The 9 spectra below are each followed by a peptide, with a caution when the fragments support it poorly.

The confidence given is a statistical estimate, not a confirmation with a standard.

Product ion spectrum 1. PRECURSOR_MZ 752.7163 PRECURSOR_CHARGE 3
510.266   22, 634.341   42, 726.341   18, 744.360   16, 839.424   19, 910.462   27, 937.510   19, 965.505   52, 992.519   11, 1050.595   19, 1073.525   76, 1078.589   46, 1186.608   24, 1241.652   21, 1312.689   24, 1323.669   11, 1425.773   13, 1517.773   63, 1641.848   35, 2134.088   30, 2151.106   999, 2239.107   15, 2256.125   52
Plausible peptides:
* KRH[Carbamidomethyl]EMPPHIYAITDTAYR (unlikely, 10%)
* [Carbamidomethyl]-KRHEMPPHIYAITDTAYR (unlikely, 10%)
* KRHEM[Carbamidomethyl]PPHIYAITDTAYR (unlikely, 5%)
* K[Carbamidomethyl]RHEMPPHIYAITDTAYR (unlikely, 5%)
* something unlisted (likely, 70%)
The fragments leave the site open.
Fragment assignments for the leading candidate:
mz,ion
510.27,y(4)
726.34,y(6) +TD
839.42,y(7) +I
910.46,y(8) +A
1073.53,y(9) +Y
1186.61,y(10) +I
1323.67,y(11) +H
1517.77,y(13) +PP
2256.13,prec

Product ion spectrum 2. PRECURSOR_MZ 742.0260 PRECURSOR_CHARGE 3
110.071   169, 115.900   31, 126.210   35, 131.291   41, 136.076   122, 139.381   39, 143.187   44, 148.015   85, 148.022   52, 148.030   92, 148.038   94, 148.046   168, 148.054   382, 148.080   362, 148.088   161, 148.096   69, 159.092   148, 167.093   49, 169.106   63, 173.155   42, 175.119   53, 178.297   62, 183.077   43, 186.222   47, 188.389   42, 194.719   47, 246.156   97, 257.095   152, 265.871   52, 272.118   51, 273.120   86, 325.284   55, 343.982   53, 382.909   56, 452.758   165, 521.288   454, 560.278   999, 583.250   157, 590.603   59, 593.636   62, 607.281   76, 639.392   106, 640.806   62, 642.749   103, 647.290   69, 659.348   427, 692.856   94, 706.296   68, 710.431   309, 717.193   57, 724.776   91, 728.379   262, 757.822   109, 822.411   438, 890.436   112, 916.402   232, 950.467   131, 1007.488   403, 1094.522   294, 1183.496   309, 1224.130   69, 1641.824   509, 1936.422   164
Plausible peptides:
* SGVSDHWALDDHH[Carbamidomethyl]ALHLTR (unlikely, 35%)
* something unlisted (likely, 65%)
Fragment assignments:
mz,ion
175.12,y(1) +R
639.39,y(5)
710.43,y(6) +A
452.76,y(7) 2+ +H[Carbamidomethyl]
521.29,y(8) 2+ +H
692.86,y(11) 2+ +LDD
728.38,y(12) 2+ +A
1641.82,y(13) +W
583.25,b(6)
1183.50,b(11)
757.82,b(13) 2+ +HH[Carbamidomethyl]
110.07,imm. H
159.09,imm. W

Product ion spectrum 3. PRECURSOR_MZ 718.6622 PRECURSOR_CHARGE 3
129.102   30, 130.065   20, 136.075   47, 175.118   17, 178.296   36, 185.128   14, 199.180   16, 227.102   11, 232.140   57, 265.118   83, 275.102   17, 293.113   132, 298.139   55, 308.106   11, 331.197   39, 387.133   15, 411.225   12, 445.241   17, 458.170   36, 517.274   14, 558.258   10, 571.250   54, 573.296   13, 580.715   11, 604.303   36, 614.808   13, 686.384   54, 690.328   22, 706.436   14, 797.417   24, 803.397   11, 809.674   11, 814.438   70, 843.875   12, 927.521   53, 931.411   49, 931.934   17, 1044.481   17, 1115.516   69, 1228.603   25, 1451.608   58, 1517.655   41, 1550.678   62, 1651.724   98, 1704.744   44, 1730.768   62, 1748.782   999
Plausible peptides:
* EYIPTVFDNYSAQSAVDGR + a sodium ion in place of a proton (+21.982 Da) (site open) (probable, 90%)
Fragment assignments:
mz,ion
175.12,y(1) +R
232.14,y(2) +G
517.27,y(5) +AVD
803.40,y(8) +AQS
1451.61,y(13)
1651.72,y(15) +TV
1748.78,y(16) +P
293.11,b(2) +EY
604.30,b(5) +IPT
1550.68,b(13)
1730.77,y(16)-H2O
275.10,b(2)-H2O
265.12,a(2)
445.24,int. PTVF
136.08,imm. Y

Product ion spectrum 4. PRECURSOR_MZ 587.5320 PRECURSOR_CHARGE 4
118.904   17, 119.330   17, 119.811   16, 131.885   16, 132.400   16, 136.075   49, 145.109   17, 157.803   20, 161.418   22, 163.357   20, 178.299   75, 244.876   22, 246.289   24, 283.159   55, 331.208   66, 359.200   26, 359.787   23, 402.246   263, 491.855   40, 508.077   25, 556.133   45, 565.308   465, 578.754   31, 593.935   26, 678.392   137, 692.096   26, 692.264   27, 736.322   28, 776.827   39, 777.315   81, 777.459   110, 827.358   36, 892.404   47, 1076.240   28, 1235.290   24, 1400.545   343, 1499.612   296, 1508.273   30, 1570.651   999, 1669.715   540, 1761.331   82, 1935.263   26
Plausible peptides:
* QGQYSPMAIEEQVAVIYAGVR with a calcium ion in place of two protons (+37.947 Da); the site is not settled (possible, 40%)
* something unlisted (possible, 60%)
Fragment assignments:
mz,ion
331.21,y(3) +GVR
402.25,y(4) +A
565.31,y(5) +Y
283.16,y(5) 2+
678.39,y(6) +I
777.46,y(7) +V
1400.55,b(12)
1499.61,b(13) +V
1570.65,b(14) +A
1669.72,b(15) +V
136.08,imm. Y

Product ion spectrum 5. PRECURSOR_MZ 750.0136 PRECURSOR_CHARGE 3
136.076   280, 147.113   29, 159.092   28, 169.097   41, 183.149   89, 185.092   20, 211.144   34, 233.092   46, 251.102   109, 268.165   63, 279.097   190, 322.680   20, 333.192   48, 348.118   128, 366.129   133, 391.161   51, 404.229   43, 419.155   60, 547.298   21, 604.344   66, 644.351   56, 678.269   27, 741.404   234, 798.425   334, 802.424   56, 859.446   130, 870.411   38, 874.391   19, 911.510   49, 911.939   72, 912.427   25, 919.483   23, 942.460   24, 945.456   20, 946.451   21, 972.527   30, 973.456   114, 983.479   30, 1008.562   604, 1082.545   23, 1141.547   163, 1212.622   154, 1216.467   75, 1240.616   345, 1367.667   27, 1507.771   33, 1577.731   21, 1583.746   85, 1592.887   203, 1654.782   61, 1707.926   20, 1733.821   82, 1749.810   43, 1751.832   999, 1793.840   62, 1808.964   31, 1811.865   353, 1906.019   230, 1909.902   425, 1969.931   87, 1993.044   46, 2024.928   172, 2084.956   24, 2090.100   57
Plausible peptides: unassigned

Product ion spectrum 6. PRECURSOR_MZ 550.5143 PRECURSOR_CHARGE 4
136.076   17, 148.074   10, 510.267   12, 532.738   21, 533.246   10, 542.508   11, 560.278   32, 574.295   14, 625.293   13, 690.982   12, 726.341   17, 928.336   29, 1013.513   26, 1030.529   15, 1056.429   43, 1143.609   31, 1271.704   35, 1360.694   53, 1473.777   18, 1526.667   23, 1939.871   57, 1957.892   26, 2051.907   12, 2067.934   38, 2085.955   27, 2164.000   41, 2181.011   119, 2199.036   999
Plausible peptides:
* LQQEFEDKLEVEQQNKR and a calcium ion in place of two protons (+37.947 Da), position not fixed by the fragments (possible, 40%)
* something unlisted (possible, 60%)
Fragment assignments:
mz,ion
1030.53,y(8)
1143.61,y(9) +L
1271.70,y(10) +K
1957.89,y(15)
2085.96,y(16) +Q
928.34,b(7)
1056.43,b(8) +K
1526.67,b(12)
1939.87,y(15)-H2O
2067.93,y(16)-H2O
2199.04,prec

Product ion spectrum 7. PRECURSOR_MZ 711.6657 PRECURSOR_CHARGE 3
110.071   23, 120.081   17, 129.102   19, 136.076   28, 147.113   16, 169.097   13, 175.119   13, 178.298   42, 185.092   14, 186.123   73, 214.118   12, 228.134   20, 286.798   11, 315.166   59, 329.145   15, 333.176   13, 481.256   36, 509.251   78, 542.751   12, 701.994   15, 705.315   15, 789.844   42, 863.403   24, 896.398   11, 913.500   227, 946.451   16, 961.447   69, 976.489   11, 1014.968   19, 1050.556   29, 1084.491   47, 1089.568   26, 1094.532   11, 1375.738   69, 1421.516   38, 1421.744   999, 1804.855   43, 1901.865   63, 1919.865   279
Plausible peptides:
* NVDLLSDMVQEHDEPILK plus a calcium ion in place of two protons (+37.947 Da), site not determined (possible, 40%)
* something unlisted (possible, 60%)
Fragment assignments:
mz,ion
147.11,y(1) +K
789.84,y(13) 2+
1804.86,y(15) +LL
1919.87,y(16) +D
214.12,b(2) +NV
329.15,b(3) +D
129.10,y(1)-H2O
1901.87,y(16)-H2O
186.12,a(2)
110.07,imm. H

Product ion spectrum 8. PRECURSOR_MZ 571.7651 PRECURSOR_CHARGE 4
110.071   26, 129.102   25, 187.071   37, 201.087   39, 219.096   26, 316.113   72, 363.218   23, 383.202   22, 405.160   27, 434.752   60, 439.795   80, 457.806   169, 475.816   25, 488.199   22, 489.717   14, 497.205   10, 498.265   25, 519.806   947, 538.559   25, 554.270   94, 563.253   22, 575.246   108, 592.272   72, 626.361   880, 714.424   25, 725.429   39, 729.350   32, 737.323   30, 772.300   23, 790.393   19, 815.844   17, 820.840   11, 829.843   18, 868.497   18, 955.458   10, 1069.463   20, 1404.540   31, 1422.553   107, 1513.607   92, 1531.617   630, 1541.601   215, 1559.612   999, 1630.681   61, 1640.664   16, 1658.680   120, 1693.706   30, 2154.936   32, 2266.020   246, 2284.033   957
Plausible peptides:
* DRQLQAQDEEGGGHVPERPK plus a calcium ion in place of two protons (+37.947 Da), site not determined (possible, 40%)
* something unlisted (possible, 60%)
Fragment assignments:
mz,ion
626.36,y(5)
725.43,y(6) +V
363.22,y(6) 2+
955.46,b(8)
1422.55,b(13)
1559.61,b(14) +H
1658.68,b(15) +V
829.84,b(15) 2+
1069.46,b(19) 2+
129.10,y(1)-H2O
1404.54,b(13)-H2O
1541.60,b(14)-H2O
1640.66,b(15)-H2O
820.84,b(15)-H2O 2+
1531.62,a(14)
1630.68,a(15)
2284.03,prec
383.20,int. PER
110.07,imm. H

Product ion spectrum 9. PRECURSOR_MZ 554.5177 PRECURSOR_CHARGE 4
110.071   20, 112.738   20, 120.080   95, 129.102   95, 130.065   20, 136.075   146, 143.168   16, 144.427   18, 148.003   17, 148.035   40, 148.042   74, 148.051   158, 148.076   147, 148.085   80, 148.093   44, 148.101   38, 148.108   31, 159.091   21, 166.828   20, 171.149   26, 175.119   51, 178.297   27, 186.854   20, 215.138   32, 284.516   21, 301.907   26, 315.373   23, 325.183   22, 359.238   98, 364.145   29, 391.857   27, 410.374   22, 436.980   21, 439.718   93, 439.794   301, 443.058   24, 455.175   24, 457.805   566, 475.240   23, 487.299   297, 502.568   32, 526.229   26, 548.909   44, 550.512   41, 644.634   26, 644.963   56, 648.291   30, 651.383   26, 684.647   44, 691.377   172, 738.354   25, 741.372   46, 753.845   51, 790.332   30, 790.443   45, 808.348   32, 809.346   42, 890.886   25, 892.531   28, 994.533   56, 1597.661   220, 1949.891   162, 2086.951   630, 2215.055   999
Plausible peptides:
* KHEALMSDLSAYGSSIQALR plus a calcium ion in place of two protons (+37.947 Da), site not determined (possible, 40%)
* something unlisted (possible, 60%)
Fragment assignments:
mz,ion
175.12,y(1) +R
359.24,y(3) +AL
487.30,y(4) +Q
994.53,y(9)
1949.89,y(18)
2086.95,y(19) +H
808.35,b(15) 2+
1597.66,b(15)-H2O
2215.06,prec
110.07,imm. H
136.08,imm. Y

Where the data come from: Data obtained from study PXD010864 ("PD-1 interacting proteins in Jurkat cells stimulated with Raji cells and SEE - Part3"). The sample comes from Homo sapiens. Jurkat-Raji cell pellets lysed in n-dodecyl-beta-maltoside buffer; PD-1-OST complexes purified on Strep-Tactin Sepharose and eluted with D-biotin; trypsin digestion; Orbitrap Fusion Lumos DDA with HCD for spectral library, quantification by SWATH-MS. The proteins had been digested by trypsin. The spectra were recorded on Orbitrap Fusion Lumos. The peak lists were processed by MaxQuant, which moves fragments of known charge to their 1+ m/z.